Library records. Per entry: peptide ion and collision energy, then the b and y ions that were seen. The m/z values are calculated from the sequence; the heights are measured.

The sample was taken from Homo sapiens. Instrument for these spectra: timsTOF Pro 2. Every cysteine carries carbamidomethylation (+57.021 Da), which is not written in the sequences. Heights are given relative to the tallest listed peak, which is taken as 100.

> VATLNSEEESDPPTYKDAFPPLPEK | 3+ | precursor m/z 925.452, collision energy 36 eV
{385.245, 34} = b(4)
{499.287, 65} = b(5)
{715.362, 43} = b(7)
{751.898, 91} = y(13)++
{800.424, 100} = y(14)++
{827.466, 28} = y(7)
{844.405, 40} = b(8)
{898.503, 24} = y(8)
{1138.534, 84} = y(20)++
{1175.506, 67} = b(11)
{1195.555, 87} = y(21)++
{1252.097, 17} = y(22)++
{1302.621, 59} = y(23)++

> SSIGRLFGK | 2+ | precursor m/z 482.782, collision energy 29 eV
{351.203, 70} = y(3)
{464.287, 52} = y(4)
{501.278, 81} = b(5)
{620.388, 69} = y(5)
{677.409, 71} = y(6)
{761.430, 84} = b(7)
{790.493, 43} = y(7)
{818.452, 50} = b(8)
{877.525, 100} = y(8)

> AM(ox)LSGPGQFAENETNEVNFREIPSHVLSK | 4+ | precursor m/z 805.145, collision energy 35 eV
{219.080, 41} = b(2)
{384.224, 73} = y(7)++
{419.196, 60} = b(4)
{476.217, 50} = b(5)
{583.338, 93} = y(10)++
{630.292, 56} = b(7)
{670.388, 39} = y(6)
{758.350, 68} = b(8)
{763.428, 65} = y(13)++
{767.441, 33} = y(7)
{827.949, 74} = y(14)++
{884.971, 28} = y(15)++
{905.419, 67} = b(9)
{935.495, 99} = y(16)++
{976.456, 82} = b(10)
{1000.016, 100} = y(17)++
{1057.037, 52} = y(18)++
{1105.498, 20} = b(11)
{1121.559, 70} = y(19)++
{1157.077, 48} = y(20)++
{1230.611, 36} = y(21)++

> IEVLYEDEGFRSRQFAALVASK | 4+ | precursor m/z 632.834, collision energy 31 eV
{234.145, 39} = y(2)
{243.134, 100} = b(2)
{342.202, 31} = b(3)
{455.286, 18} = b(4)
{667.389, 30} = y(12)++
{862.419, 49} = b(7)
{955.990, 47} = y(17)++
{1037.521, 28} = y(18)++
{1094.063, 30} = y(19)++
{1112.573, 7} = b(19)++

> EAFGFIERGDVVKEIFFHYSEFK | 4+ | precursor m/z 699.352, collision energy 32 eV
{294.181, 38} = y(2)
{423.224, 28} = y(3)
{479.227, 39} = y(7)++
{504.251, 14} = b(9)++
{510.256, 37} = y(4)
{609.303, 81} = y(9)++
{611.299, 32} = b(11)++
{665.329, 21} = b(6)
{673.319, 58} = y(5)
{673.824, 35} = y(10)++
{737.872, 18} = y(11)++
{787.406, 15} = y(12)++
{810.378, 31} = y(6)
{836.940, 23} = y(13)++
{922.965, 100} = y(15)++
{957.446, 3} = y(7)
{1104.515, 8} = y(8)
{1122.078, 38} = y(18)++
{1217.599, 22} = y(9)
{1221.590, 3} = b(11)
{1320.658, 20} = b(12)

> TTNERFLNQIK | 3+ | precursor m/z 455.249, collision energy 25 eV
{130.602, 7} = y(2)++
{446.188, 28} = b(4)
{502.298, 64} = y(4)
{524.301, 82} = y(8)++
{581.322, 62} = y(9)++
{631.846, 100} = y(10)++
{762.451, 62} = y(6)
{862.442, 77} = b(7)
{918.552, 34} = y(7)
{976.485, 79} = b(8)

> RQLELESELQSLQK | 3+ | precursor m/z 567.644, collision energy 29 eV
{358.719, 42} = y(6)++
{398.251, 48} = b(3)
{475.287, 24} = y(4)
{527.294, 62} = b(4)
{531.277, 26} = y(9)++
{603.346, 56} = y(5)
{640.378, 100} = b(5)
{657.338, 52} = b(11)++
{716.430, 46} = y(6)
{769.420, 34} = b(6)
{845.473, 29} = y(7)
{856.452, 26} = b(7)
{932.505, 66} = y(8)
{985.495, 26} = b(8)
{1098.579, 12} = b(9)
{1174.631, 23} = y(10)

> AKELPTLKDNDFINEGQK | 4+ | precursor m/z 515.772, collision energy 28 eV
{329.182, 36} = b(3)
{332.193, 49} = y(3)
{442.266, 76} = b(4)
{461.235, 56} = y(4)
{475.733, 55} = y(8)++
{539.319, 23} = b(5)
{575.278, 100} = y(5)
{613.325, 49} = b(11)++
{640.366, 38} = b(6)
{654.315, 35} = y(11)++
{686.859, 52} = b(12)++
{688.362, 35} = y(6)
{753.451, 27} = b(7)

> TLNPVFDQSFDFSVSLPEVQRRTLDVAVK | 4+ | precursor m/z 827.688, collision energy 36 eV
{329.182, 100} = b(3)
{416.287, 52} = y(4)
{525.303, 28} = b(5)
{672.372, 60} = b(6)
{855.997, 71} = y(15)++
{905.531, 61} = y(16)++
{949.047, 75} = y(17)++
{1002.489, 40} = b(9)
{1080.095, 16} = y(19)++
{1197.145, 90} = y(21)++
{1318.688, 43} = y(23)++
{1392.222, 56} = y(24)++
{1510.870, 6} = y(13)

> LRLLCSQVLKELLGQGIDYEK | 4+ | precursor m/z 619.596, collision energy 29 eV
{334.169, 60} = y(5)++
{383.277, 22} = b(3)
{426.709, 46} = y(7)++
{439.219, 41} = y(3)
{485.779, 49} = b(8)++
{496.361, 35} = b(4)
{511.761, 93} = y(9)++
{554.246, 33} = y(4)
{606.368, 52} = b(10)++
{656.391, 41} = b(5)
{667.330, 54} = y(5)
{670.890, 36} = b(11)++
{724.351, 56} = y(6)
{727.432, 81} = b(12)++
{743.423, 36} = b(6)
{753.414, 100} = y(13)++
{783.974, 18} = b(13)++
{802.948, 65} = y(14)++
{812.484, 50} = b(14)++
{852.410, 33} = y(7)
{866.978, 51} = y(15)++
{871.482, 30} = b(7)
{909.431, 73} = y(8)
{970.550, 48} = b(8)
{1083.634, 23} = b(9)
{1264.642, 27} = y(11)